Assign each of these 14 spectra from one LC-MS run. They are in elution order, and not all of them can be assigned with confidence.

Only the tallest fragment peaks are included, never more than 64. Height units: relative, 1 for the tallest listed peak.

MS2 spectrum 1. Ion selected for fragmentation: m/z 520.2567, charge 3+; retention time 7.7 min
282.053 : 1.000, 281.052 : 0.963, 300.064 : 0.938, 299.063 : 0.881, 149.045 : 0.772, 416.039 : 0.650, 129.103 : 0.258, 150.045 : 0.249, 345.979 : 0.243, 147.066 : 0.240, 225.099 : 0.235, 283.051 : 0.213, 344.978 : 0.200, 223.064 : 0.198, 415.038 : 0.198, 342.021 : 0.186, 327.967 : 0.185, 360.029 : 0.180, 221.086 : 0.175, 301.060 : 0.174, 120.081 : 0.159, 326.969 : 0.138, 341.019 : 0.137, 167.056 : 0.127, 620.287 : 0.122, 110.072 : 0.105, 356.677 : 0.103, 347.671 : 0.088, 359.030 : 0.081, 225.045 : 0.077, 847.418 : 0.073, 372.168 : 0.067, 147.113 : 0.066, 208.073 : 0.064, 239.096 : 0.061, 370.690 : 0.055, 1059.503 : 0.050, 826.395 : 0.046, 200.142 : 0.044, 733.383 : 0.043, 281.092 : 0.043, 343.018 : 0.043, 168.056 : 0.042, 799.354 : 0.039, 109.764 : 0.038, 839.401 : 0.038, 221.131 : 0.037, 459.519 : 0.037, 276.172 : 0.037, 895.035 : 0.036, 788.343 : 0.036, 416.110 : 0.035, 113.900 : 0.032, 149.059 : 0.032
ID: SHFKPN(deam)NISEEQK
How sure: probable, 85%
Close rivals: none close
Marked peaks: imm(H) (110.072), imm(F) (120.081), y_1-H2O (129.103), y_1 (147.113), b_2 (225.099), b_6-H2O²⁺ (347.671), b_6²⁺ (356.677), b_3 (372.168), y_5 (620.287), y_6 (733.383), b_7 (826.395), y_7 (847.418), y_9 (1059.503)

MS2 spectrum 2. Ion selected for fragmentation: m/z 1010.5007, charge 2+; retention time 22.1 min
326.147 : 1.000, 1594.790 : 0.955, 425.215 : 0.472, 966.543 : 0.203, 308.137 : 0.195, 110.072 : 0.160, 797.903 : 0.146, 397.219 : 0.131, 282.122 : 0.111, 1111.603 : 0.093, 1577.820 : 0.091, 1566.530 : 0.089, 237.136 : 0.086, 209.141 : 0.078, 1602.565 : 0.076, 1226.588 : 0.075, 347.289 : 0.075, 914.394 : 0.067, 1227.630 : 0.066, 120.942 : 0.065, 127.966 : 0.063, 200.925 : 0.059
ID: STHVPVGDDQSQHLELTR via the M+1 peak
How sure: uncertain, 60%
Close rivals: none close
Marked peaks: imm(H) (110.072), int(HV-CO) (209.141), int(HV) (237.136), b_3-H2O (308.137), b_3 (326.147), a_4 (397.219), b_4 (425.215), y_14²⁺ (797.903), y_9 (1111.603), y_14 (1594.790)

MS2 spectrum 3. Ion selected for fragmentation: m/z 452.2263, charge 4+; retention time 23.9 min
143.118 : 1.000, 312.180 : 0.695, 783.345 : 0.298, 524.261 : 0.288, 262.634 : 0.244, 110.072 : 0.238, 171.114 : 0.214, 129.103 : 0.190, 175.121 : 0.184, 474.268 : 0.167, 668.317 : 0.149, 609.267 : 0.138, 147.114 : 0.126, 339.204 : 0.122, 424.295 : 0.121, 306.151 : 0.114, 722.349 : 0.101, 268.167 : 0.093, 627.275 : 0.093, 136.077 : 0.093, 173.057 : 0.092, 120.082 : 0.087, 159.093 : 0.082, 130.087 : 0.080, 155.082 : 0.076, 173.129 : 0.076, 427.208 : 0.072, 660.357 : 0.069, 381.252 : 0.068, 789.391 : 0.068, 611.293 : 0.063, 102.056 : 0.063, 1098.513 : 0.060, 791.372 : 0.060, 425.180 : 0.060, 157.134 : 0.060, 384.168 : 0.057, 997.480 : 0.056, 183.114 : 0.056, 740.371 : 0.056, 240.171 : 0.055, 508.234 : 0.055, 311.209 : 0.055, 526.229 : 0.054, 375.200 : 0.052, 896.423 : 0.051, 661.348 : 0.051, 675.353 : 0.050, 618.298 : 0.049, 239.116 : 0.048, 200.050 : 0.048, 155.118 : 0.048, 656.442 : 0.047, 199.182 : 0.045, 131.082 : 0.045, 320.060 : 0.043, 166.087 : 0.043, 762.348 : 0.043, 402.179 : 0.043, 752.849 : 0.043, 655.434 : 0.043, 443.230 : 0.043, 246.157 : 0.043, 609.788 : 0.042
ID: GLLSAEHTTLN(deam)GSPDHR
How sure: secure, 99%
Close rivals: none close
Marked peaks: imm(E) (102.056), imm(H) (110.072), a_2 (143.118), b_2 (171.114), int(N(deam)G) (173.057), y_1 (175.121), int(HT) (239.116), y_4²⁺ (262.634), y_5²⁺ (306.151), y_2 (312.180), int(SAEH) (425.180), y_3 (427.208), y_14³⁺ (508.234), y_4 (524.261), y_11-NH3²⁺ (609.788), y_5 (611.293), y_11²⁺ (618.298), y_6 (668.317), y_14-H2O²⁺ (752.849), y_7 (783.345), y_8 (896.423), y_9 (997.480), y_10 (1098.513)

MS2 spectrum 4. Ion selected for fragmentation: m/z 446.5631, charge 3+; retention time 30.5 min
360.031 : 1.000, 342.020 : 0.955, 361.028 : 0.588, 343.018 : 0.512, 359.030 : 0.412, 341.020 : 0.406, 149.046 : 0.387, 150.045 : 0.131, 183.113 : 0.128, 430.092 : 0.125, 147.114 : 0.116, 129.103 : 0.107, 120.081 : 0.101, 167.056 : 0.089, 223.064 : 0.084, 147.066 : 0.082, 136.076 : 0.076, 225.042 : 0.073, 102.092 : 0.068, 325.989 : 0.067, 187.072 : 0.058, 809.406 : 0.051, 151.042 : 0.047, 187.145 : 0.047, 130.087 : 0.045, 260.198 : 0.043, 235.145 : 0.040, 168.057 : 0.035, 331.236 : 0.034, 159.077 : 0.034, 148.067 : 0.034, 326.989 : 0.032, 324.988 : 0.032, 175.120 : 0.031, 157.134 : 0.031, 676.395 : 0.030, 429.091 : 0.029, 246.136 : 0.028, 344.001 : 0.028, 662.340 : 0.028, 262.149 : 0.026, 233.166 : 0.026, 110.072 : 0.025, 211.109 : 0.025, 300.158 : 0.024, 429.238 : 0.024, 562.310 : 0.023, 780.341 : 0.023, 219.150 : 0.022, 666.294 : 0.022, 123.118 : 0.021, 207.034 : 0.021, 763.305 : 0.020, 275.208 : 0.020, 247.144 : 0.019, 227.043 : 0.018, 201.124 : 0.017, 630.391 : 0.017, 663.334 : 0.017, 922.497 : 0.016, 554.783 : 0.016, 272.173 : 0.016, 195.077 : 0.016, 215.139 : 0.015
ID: EVDALFEEEKK via the M+1 peak
How sure: favoured, 80%
Close rivals: none close
Marked peaks: imm(F) (120.081), y_1-H2O (129.103), y_1-NH3 (130.087), y_1 (147.114), a_2 (201.124), b_2-H2O (211.109), y_2 (275.208), y_9²⁺ (554.783), y_5 (662.340), y_6 (809.406), y_7 (922.497)

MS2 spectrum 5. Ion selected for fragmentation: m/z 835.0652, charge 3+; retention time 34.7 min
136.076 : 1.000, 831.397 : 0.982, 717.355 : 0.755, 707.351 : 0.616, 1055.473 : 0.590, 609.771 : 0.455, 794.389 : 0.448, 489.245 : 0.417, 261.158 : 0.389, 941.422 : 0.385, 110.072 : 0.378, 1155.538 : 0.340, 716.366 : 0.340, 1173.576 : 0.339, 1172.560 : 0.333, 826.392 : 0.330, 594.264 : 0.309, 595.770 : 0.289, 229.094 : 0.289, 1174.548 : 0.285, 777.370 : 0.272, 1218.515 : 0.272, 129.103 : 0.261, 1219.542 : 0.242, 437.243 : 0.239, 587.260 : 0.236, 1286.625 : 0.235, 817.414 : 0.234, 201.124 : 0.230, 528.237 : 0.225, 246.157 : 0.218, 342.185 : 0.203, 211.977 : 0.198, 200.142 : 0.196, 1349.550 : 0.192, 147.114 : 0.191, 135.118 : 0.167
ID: LNDHNISM(ox)NYINNINN(deam)INNNK
How sure: uncertain, 50%
Close rivals: LNDHNISM(ox)NYINNIN(deam)NINNNK (uncertain, 40%)
The doubt is over which residue is modified.
Marked peaks, taking the likeliest candidate: imm(H) (110.072), y_1-H2O (129.103), imm(Y) (136.076), y_1 (147.114), a_2 (200.142), int(IS) (201.124), int(NN) (229.094), y_2 (261.158), y_4 (489.245), b_9²⁺ (528.237), b_5 (594.264), b_10²⁺ (609.771), b_6 (707.351), y_12-NH3²⁺ (716.366), y_6 (717.355), b_7-NH3 (777.370), b_7 (794.389), y_7 (831.397), b_8 (941.422), b_9 (1055.473), y_10-NH3 (1155.538), y_10 (1172.560), b_10 (1218.515)

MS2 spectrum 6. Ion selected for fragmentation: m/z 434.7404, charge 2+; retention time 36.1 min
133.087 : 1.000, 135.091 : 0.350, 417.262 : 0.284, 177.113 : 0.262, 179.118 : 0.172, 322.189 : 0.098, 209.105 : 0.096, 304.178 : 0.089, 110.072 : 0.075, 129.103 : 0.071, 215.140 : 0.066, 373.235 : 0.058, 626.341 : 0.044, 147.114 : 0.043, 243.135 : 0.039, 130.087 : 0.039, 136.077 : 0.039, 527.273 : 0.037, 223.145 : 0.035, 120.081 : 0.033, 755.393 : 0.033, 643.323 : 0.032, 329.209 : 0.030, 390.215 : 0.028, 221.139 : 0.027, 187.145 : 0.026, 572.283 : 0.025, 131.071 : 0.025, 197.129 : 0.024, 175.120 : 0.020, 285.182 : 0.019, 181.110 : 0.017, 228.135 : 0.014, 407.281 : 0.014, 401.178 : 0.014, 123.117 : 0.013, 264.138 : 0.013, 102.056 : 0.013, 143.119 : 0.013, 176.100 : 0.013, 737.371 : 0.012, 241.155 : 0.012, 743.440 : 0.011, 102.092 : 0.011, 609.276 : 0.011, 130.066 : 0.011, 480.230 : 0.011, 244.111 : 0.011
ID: LEVHGWK
How sure: probable, 85%
Close rivals: none close
Marked peaks: imm(E) (102.056), imm(H) (110.072), y_1-H2O (129.103), y_1-NH3 (130.087), y_1 (147.114), a_2 (215.140), b_2 (243.135), y_4²⁺ (264.138), y_3 (390.215), y_4 (527.273), y_5 (626.341), y_6-H2O (737.371), y_6 (755.393)

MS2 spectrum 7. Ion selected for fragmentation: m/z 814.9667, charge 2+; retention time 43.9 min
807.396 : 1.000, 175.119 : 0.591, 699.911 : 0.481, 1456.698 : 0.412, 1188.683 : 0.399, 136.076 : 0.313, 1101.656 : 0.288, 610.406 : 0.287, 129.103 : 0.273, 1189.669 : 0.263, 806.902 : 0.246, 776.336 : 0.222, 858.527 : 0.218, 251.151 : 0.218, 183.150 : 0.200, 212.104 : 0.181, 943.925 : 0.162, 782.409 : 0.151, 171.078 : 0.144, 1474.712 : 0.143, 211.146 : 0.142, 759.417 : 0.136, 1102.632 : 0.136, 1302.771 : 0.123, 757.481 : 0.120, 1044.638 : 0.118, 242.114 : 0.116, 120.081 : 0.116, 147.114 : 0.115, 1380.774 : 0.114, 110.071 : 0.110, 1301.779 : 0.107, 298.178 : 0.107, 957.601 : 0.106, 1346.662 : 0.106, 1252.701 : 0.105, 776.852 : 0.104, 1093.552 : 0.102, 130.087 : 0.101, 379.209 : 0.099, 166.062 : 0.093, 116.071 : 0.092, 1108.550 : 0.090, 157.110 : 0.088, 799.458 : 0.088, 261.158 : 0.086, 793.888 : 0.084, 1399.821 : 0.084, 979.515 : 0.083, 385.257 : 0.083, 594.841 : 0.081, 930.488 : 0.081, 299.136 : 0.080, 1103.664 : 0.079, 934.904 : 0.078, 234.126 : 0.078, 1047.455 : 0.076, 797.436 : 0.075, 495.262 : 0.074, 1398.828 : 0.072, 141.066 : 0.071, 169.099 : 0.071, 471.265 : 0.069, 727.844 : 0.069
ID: GTAPLSGSVTFPKPLR via the M+1 peak
How sure: secure, 99%
Close rivals: none close
Marked peaks: imm(F) (120.081), b_2-H2O (141.066), y_1-H2O (157.110), y_1 (175.119), b_3-H2O (212.104), int(PLS) (298.178), y_3 (385.257), y_11²⁺ (594.841), y_5 (610.406), y_13²⁺ (699.911), y_6 (757.481), y_7 (858.527), y_8 (957.601), y_9 (1044.638), y_10 (1101.656), y_11 (1188.683), y_12 (1301.779), y_13-H2O (1380.774), y_13 (1398.828), y_13+i (1399.821)

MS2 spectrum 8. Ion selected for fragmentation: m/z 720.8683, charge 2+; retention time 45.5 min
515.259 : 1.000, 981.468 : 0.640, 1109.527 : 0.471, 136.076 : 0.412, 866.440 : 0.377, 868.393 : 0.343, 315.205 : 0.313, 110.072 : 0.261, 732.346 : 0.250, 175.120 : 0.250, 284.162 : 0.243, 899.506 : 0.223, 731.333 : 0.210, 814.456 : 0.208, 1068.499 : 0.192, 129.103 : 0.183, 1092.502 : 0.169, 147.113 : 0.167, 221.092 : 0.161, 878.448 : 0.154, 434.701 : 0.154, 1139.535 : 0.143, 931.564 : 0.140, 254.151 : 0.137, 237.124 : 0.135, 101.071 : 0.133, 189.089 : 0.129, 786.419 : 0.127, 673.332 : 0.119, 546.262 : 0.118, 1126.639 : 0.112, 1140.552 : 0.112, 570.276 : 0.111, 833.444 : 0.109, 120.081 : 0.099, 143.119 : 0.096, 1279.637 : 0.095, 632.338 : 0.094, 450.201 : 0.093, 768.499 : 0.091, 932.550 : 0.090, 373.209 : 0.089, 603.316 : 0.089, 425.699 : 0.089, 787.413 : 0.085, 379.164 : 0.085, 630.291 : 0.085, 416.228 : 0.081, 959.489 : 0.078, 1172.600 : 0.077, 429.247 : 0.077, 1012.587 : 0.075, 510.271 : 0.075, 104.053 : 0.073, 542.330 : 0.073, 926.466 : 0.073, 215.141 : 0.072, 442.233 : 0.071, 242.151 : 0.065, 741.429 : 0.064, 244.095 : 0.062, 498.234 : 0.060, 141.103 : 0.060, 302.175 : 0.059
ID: STIASLHTDPNER
How sure: probable, 90%
Close rivals: none close
Marked peaks: imm(H) (110.072), y_1 (175.120), b_2 (189.089), int(TI) (215.141), int(NE) (244.095), b_3-H2O (284.162), b_3 (302.175), b_4 (373.209), y_7-H2O²⁺ (425.699), y_7²⁺ (434.701), b_5-H2O (442.233), y_4-NH3 (498.234), y_4 (515.259), y_10²⁺ (570.276), y_5 (630.291), y_6 (731.333), y_7 (868.393), b_9 (926.466), y_8 (981.468), y_9 (1068.499), y_10 (1139.535)

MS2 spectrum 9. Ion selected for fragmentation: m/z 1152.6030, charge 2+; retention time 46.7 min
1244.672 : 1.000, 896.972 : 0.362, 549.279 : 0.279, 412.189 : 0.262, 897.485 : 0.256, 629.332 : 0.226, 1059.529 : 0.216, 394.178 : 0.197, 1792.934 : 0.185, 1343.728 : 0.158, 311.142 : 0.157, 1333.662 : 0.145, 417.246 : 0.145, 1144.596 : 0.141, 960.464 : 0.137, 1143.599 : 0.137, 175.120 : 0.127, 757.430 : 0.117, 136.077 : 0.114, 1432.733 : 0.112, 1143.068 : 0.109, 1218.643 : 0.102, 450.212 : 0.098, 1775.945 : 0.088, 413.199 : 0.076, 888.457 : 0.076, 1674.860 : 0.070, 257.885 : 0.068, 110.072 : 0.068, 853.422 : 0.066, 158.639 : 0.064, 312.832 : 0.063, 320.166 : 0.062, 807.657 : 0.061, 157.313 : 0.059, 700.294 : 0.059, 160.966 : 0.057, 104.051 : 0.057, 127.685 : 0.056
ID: YFTVPTNHVPNYIKPDLER via the M+1 peak
How sure: secure, 99%
Close rivals: none close
Marked peaks: imm(H) (110.072), imm(Y) (136.077), y_1 (175.120), b_2 (311.142), b_3-H2O (394.178), b_3 (412.189), y_3 (417.246), int(PTNH) (450.212), int(PTNHV) (549.279), y_5 (629.332), y_6 (757.430), y_15-NH3²⁺ (888.457), y_15²⁺ (896.972), b_8 (960.464), b_9 (1059.529), p-H2O²⁺ (1143.068), p-NH3²⁺ (1143.599), y_10 (1244.672), y_11 (1343.728), b_14 (1674.860), y_15-NH3 (1775.945), y_15 (1792.934)

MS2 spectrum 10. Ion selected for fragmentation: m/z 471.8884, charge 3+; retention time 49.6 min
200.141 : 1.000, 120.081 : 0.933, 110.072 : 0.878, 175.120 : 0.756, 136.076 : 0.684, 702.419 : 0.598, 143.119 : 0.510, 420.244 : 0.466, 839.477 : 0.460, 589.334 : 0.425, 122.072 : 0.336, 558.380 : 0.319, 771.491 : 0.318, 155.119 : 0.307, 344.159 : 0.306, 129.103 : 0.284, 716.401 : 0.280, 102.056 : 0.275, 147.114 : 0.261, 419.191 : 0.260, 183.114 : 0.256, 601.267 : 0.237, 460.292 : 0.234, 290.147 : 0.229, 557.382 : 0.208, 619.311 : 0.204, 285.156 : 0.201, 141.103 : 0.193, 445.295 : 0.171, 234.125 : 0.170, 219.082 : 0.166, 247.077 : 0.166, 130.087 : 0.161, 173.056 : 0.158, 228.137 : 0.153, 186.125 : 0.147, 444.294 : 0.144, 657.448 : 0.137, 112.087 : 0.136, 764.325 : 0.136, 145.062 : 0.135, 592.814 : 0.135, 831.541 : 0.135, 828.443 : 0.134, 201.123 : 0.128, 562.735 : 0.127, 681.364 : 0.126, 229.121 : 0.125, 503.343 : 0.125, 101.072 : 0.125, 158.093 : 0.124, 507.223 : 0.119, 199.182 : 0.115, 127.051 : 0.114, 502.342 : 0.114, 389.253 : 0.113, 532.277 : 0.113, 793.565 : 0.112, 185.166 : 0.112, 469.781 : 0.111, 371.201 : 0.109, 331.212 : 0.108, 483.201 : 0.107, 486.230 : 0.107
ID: NFAFGLYN(deam)DSHK
How sure: favoured, 70%
Close rivals: none close
Marked peaks: imm(H) (110.072), imm(F) (120.081), y_1-H2O (129.103), y_1-NH3 (130.087), imm(Y) (136.076), y_1 (147.114), a_2 (234.125), y_3 (371.201), y_4 (486.230), y_5 (601.267), y_6 (764.325)

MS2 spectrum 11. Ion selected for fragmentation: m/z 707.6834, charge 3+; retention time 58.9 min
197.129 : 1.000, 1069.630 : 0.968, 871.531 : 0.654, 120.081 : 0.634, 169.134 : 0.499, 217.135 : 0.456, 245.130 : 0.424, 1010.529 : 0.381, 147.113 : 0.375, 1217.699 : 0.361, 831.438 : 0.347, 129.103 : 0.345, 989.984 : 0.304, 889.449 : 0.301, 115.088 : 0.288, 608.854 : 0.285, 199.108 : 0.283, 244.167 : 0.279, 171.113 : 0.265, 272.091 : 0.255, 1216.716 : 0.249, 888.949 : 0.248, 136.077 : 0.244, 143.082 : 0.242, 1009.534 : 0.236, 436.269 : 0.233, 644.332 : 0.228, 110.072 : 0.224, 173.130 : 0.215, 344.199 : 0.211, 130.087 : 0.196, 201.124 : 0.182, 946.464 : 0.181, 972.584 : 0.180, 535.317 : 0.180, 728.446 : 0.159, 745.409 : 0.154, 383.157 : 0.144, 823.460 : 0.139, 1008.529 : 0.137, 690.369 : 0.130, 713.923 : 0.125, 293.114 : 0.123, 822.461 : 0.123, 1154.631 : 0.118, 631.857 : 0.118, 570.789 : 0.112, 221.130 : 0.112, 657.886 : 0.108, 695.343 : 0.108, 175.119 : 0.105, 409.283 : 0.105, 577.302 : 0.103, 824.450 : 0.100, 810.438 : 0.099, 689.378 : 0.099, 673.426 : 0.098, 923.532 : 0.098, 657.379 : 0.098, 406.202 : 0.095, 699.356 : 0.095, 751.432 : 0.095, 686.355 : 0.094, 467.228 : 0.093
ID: AASDN(deam)GDIDRVYDGLNVLGR
How sure: probable, 90%
Close rivals: none close
Marked peaks: a_2 (115.088), imm(Y) (136.077), b_2 (143.082), y_1 (175.119), y_7 (728.446), y_13²⁺ (745.409), y_15²⁺ (831.438), y_16²⁺ (888.949), y_16²⁺+i (889.449), y_17²⁺ (946.464), y_18²⁺ (989.984)

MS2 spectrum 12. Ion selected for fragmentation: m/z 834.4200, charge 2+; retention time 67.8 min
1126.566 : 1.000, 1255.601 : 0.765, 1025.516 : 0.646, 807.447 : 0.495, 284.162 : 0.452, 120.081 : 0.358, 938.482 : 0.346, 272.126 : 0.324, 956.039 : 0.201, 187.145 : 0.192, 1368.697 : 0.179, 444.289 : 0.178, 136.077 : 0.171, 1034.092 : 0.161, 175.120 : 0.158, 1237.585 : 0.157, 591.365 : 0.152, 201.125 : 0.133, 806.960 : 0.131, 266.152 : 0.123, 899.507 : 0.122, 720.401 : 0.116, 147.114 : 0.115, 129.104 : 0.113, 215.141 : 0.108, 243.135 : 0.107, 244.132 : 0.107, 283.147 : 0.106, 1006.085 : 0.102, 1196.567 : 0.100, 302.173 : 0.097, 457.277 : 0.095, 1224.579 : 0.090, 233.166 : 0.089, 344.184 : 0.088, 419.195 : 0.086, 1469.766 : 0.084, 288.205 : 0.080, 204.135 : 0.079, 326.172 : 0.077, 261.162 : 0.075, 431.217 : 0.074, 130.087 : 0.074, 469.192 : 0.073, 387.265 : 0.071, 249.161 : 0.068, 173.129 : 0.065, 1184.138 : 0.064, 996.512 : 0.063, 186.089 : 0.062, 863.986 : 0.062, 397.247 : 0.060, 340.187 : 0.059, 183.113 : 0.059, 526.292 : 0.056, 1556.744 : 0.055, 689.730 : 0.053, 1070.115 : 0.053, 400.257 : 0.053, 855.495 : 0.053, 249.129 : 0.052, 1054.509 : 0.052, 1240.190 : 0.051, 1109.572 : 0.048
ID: LST(-h2o)LETSM(ox)SEFGVIR
How sure: uncertain, 45%
Close rivals: LSTLE(-h2o)TSM(ox)SEFGVIR (outside chance, 25%); LSTLET(-h2o)SM(ox)SEFGVIR (outside chance, 10%); LSTLETS(-h2o)M(ox)SEFGVIR (outside chance, 5%)
The doubt is over which residue is modified.
Marked peaks, taking the likeliest candidate: imm(F) (120.081), a_2 (173.129), y_1 (175.120), b_2-H2O (183.113), b_2 (201.125), b_3-H2O (266.152), b_3 (284.162), y_2 (288.205), int(T(-h2o)LE) (326.172), int(LET) (344.184), b_4 (397.247), int(LETS) (431.217), y_4 (444.289), b_5 (526.292), y_5 (591.365), y_6 (720.401), y_7 (807.447)

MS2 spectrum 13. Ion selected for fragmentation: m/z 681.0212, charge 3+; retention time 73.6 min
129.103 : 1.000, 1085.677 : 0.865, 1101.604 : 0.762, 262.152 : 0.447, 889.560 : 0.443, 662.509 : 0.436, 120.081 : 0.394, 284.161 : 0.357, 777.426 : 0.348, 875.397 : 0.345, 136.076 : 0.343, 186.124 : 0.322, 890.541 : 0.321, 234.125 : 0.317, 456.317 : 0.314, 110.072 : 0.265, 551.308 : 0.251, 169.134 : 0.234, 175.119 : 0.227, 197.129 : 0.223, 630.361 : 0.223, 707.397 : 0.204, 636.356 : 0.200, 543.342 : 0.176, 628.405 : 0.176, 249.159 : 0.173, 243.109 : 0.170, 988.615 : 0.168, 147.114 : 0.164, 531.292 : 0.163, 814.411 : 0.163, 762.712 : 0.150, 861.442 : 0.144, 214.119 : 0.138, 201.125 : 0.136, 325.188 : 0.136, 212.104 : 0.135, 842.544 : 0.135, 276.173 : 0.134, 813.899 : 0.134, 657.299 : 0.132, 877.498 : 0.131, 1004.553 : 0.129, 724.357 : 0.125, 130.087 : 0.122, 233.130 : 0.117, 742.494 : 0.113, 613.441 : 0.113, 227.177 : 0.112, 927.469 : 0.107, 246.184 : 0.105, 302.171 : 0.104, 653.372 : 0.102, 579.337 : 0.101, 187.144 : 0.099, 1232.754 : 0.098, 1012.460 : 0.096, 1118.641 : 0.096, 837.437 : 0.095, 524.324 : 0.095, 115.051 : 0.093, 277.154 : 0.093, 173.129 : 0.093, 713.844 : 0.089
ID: STLLSLLTAEHPQSWN(deam)SR
How sure: probable, 85%
Close rivals: none close
Marked peaks: imm(H) (110.072), y_1 (175.119), y_2 (262.152), b_3-H2O (284.161), b_3 (302.171), y_11²⁺ (657.299), y_12²⁺ (713.844), y_14²⁺ (813.899), y_15-H2O²⁺ (861.442), y_7 (875.397), y_8 (1012.460)

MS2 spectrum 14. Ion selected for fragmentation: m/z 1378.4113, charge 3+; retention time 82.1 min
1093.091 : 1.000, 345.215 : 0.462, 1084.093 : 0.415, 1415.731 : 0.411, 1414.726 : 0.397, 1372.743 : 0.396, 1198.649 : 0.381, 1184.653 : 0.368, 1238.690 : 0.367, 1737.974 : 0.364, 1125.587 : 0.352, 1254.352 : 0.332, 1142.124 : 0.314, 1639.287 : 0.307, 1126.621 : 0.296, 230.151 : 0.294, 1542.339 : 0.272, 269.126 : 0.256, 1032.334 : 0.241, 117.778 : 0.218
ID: ERLPGISETAAIFAGVDVTKEPIPIIPTVHYNMGGIPTK via the M+1 peak
How sure: uncertain, 40%
Close rivals: ERLPGISETAAIFAGVDVTKEPIPIIPTVHYN(deam)MGGIPTK (outside chance, 15%)
A deamidated peptide is hard to tell from a heavier isotope of the unmodified one.
Marked peaks, taking the likeliest candidate: y_2-H2O (230.151), b_2-NH3 (269.126), y_3 (345.215), b_21-H2O²⁺ (1084.093), b_21²⁺ (1093.091), b_11 (1125.587), b_12 (1238.690), y_13 (1414.726), y_13+i (1415.731), y_16 (1737.974)

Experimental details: The sample material stems from Saccharomyces cerevisiae. Sample conditions: material: mitochondria; genotype: fmp40 deletion; method: Orbitrap Exploris 480, DDA positive mode. The proteins were cleaved with trypsin. Frag. method: HCD.